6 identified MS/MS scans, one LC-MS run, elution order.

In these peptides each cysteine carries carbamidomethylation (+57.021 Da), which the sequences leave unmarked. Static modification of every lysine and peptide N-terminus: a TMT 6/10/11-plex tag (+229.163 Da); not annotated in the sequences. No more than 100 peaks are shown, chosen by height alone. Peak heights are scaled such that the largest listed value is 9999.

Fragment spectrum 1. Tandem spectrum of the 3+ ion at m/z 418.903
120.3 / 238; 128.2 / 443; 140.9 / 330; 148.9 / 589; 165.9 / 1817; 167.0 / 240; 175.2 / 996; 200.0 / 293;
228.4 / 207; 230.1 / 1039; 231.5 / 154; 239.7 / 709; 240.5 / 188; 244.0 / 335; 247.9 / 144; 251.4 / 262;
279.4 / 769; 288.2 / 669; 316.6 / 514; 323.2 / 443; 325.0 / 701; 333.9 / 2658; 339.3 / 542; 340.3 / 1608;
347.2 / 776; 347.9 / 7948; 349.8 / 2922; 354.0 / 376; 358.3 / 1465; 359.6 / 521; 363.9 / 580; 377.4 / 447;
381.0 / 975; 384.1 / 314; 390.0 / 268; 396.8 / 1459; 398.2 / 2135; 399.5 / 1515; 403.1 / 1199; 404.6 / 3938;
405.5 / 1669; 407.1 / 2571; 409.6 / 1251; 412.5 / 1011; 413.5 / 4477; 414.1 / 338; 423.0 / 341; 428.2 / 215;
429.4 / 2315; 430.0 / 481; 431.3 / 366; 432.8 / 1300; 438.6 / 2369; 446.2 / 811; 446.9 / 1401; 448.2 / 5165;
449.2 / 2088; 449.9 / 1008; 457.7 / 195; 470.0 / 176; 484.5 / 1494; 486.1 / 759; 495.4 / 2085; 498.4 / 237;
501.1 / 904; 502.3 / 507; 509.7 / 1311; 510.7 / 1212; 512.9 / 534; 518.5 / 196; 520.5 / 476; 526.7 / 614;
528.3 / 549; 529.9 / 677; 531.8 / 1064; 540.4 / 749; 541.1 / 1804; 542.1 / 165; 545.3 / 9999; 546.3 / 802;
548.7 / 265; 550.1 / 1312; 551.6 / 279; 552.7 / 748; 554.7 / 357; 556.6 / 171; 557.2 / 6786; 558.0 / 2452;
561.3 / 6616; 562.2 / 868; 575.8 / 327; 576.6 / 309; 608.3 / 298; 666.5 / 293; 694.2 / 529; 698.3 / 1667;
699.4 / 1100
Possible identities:
  QAQHLCLR, 99%
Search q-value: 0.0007
What each peak is:
347.9,b(4)++
557.2,b(3)
561.3,y(4)
448.2,y(3)
404.6,b(5)++
349.8,y(5)++
558.0,b(3) 13C
429.4,b(2)
541.1,b(7)++
698.3,y(5)
484.5,b(6)++
358.3,b(1)
175.2,y(1)
562.2,y(4) 13C
288.2,y(2)
694.2,b(4)

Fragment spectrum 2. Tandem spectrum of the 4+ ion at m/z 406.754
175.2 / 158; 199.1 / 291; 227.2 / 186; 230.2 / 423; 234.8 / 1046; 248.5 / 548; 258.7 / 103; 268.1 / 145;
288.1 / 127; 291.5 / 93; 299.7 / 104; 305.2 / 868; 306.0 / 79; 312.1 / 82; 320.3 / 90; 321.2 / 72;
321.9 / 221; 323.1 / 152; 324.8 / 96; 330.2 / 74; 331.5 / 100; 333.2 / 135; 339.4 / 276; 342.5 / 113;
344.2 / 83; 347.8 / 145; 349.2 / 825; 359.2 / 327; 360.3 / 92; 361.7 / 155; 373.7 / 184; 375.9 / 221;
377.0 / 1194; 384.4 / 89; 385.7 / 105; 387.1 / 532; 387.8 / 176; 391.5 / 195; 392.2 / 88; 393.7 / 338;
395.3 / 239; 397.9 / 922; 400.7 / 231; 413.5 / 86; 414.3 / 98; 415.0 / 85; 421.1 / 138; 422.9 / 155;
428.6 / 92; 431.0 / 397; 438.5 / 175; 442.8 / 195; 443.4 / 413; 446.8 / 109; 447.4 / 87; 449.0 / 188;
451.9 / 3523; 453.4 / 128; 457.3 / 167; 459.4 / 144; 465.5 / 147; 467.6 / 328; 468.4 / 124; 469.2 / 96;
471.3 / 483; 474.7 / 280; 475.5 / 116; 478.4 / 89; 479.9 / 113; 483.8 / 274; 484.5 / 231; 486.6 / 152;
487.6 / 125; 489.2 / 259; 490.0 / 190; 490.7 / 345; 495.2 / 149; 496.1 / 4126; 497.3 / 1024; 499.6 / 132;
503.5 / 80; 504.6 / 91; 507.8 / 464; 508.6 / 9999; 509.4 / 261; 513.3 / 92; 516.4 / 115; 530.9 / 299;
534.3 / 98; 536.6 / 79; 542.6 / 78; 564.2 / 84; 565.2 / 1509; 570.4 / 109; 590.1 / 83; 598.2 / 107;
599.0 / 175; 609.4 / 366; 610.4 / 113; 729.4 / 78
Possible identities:
  EHILEQLKR, 95%
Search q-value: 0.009
What each peak is:
508.6,y(6)++
496.1,b(2)
451.9,y(5)++
565.2,y(7)++
377.0,y(7)+++
497.3,b(2) 13C
305.2,b(3)++
609.4,b(3)
359.2,b(1)
610.4,b(3) 13C
360.3,b(1) 13C

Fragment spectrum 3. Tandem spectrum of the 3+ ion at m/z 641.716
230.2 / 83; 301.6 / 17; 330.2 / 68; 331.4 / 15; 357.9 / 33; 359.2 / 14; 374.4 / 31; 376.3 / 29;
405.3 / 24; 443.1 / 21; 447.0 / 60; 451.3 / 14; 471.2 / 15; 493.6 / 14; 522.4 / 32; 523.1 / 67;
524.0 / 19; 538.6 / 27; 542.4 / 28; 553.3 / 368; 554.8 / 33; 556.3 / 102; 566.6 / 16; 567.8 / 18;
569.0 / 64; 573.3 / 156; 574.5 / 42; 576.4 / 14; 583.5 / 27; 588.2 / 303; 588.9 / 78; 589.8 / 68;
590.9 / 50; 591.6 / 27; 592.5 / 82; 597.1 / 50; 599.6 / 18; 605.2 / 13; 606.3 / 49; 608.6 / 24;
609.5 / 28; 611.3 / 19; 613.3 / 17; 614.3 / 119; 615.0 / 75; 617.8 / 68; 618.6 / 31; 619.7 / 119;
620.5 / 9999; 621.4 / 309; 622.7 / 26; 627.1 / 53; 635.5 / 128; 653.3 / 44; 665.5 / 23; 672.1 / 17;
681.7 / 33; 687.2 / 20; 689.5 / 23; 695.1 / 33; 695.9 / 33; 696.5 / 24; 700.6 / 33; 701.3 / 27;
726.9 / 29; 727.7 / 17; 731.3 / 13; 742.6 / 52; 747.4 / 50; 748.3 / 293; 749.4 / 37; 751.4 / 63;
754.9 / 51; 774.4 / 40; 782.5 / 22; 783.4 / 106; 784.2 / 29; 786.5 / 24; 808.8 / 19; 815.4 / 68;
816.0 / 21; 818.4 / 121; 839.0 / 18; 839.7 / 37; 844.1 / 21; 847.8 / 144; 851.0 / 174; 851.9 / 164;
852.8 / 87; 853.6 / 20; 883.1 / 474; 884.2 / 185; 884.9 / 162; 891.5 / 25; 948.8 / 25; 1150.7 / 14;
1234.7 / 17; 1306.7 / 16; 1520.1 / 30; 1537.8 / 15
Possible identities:
  QLM[+15.9949]AEKPQFK, 90%
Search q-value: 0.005
What each peak is:
553.3,y(5)++
588.2,b(6)++
748.3,y(4)
749.4,y(4) 13C

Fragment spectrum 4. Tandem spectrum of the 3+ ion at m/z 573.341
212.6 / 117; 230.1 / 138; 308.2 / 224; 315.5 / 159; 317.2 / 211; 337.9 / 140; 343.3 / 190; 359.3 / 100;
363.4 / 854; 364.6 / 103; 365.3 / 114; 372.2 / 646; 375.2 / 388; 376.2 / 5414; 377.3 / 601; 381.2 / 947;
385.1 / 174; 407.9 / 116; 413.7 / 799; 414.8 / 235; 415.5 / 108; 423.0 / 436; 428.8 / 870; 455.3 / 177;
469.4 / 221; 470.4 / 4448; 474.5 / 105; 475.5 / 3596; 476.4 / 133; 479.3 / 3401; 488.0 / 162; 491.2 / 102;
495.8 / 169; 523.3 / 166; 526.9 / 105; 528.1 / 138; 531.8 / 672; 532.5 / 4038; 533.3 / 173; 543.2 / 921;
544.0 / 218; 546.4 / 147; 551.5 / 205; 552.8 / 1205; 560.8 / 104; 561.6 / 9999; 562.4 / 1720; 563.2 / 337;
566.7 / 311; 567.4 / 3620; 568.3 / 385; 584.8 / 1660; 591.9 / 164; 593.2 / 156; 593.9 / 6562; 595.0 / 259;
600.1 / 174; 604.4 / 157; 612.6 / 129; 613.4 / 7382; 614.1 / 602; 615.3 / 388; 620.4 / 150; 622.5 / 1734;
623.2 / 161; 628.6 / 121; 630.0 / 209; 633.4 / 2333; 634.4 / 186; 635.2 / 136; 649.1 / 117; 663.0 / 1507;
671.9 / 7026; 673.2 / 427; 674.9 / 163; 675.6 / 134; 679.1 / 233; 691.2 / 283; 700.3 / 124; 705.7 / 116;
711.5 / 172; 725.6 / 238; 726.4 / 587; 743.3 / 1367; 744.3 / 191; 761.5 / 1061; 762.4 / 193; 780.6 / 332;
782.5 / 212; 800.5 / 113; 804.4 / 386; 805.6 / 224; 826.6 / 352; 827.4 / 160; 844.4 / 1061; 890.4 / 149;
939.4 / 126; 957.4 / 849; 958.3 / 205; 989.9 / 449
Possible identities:
  AAEEITLQTGVK, 99%
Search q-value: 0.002
What each peak is:
613.4,b(10)-H2O++
671.9,b(11)++
593.9,b(9)++
376.2,y(1)
470.4,b(7)-H2O++
532.5,y(3)
567.4,parent-H2O+++
475.5,y(2)
479.3,b(7)++
633.4,y(4)
622.5,b(10)++
584.8,b(9)-H2O++
663.0,b(11)-H2O++
743.3,b(5)
844.4,b(6)
761.5,y(5)
381.2,y(5)++
543.2,b(8)++
428.8,y(6)-H2O++
957.4,b(7)
372.2,b(2)
377.3,y(1) 13C
317.2,y(4)++
958.3,b(7) 13C
762.4,y(5) 13C
744.3,b(5) 13C
634.4,y(4) 13C
533.3,y(3) 13C
476.4,y(2) 13C

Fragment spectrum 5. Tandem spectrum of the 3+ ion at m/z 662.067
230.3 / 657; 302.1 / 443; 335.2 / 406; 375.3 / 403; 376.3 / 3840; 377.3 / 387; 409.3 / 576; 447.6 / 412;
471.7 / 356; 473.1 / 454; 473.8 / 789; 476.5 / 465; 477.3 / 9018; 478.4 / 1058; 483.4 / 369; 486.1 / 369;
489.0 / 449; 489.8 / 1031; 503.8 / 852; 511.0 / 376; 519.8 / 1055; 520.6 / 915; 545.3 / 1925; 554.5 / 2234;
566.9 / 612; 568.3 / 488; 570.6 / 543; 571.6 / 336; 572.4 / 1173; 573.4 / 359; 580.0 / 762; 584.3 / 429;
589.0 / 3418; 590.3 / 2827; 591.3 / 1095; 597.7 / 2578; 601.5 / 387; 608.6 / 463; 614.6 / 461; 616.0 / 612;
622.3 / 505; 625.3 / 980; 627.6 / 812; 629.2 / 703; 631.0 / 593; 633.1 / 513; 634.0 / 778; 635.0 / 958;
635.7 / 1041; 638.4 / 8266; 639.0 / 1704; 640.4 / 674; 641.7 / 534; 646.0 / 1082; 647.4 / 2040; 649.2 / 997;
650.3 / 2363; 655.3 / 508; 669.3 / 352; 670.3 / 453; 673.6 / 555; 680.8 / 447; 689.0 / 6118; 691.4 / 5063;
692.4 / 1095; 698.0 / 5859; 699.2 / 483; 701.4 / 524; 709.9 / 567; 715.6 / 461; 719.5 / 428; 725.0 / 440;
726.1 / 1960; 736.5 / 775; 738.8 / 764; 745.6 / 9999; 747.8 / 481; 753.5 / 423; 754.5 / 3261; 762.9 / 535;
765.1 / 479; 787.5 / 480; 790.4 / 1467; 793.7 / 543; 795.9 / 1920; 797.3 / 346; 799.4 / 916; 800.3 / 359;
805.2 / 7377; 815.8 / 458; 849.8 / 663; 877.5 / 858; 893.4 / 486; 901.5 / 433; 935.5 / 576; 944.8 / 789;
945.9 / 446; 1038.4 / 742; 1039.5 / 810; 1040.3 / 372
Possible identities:
  DVHLAQLTSVTLTK, 99%
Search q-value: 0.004
What each peak is:
745.6,b(12)-H2O++
477.3,y(2)
638.4,b(10)-H2O++
805.2,b(13)++
689.0,b(11)-H2O++
698.0,b(11)++
691.4,y(4)
376.3,y(1)
754.5,b(12)++
590.3,y(3)
597.7,b(9)++
554.5,b(8)++
647.4,b(10)++
545.3,b(8)-H2O++
795.9,b(13)-H2O++
790.4,y(5)
591.3,y(3) 13C
692.4,y(4) 13C
646.0,y(10)++
478.4,y(2) 13C
489.8,y(7)++
877.5,y(6)
503.8,b(7)++
893.4,b(6)
377.3,y(1) 13C

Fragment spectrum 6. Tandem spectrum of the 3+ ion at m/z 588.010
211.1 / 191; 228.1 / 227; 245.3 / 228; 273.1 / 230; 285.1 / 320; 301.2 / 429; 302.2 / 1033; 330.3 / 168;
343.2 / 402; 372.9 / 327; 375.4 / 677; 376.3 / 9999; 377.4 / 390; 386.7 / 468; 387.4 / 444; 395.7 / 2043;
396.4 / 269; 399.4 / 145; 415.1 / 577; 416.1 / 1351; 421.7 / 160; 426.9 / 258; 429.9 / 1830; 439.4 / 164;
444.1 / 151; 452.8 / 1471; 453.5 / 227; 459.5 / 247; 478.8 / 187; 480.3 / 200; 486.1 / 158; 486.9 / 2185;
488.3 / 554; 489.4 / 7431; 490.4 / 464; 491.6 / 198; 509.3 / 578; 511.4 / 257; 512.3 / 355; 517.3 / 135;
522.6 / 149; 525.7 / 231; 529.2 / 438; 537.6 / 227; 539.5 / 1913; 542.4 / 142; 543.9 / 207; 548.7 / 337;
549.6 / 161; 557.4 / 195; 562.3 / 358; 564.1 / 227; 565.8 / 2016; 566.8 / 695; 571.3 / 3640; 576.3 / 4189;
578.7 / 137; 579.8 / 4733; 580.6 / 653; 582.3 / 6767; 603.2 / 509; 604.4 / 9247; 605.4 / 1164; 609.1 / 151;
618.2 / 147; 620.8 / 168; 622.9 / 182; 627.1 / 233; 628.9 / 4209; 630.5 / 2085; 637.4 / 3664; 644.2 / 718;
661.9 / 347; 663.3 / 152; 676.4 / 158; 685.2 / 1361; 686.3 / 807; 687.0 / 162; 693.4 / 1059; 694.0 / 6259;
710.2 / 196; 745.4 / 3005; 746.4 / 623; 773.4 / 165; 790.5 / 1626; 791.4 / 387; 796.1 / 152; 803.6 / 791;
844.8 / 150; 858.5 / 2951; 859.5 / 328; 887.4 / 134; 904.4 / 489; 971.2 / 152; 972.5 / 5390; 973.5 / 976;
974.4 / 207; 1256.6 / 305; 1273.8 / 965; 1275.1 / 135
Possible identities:
  LSSIDLNWDLK, 99%
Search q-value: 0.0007
What each peak is:
376.3,y(1)
604.4,y(3)
489.4,y(2)
582.3,parent-H2O+++
694.0,b(10)++
972.5,b(7)
579.8,b(8)++
637.4,b(9)++
745.4,b(5)
858.5,b(6)
486.9,b(7)++
630.5,b(4)
395.7,y(4)++
429.9,b(6)++
790.5,y(4)
452.8,y(5)++
605.4,y(3) 13C
973.5,b(7) 13C
1273.8,b(9)
746.4,b(5) 13C
509.3,y(6)++
904.4,y(5)
490.4,y(2) 13C
343.2,b(1)
377.4,y(1) 13C
791.4,y(4) 13C
859.5,b(6) 13C
1256.6,b(9)-NH3
245.3,y(2)++

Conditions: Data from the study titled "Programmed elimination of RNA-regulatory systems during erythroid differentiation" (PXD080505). Species in the dataset: Homo sapiens and Mus musculus. Conditions of this sample: material: sorted blood reticulocytes; method: TMT multiplexed, SPS-MS3 with FAIMS; fraction: BPRP fraction 02. The peptides result from digestion with trypsin. Precursors were fragmented using CID. Fragment tolerance: 0.5 m/z.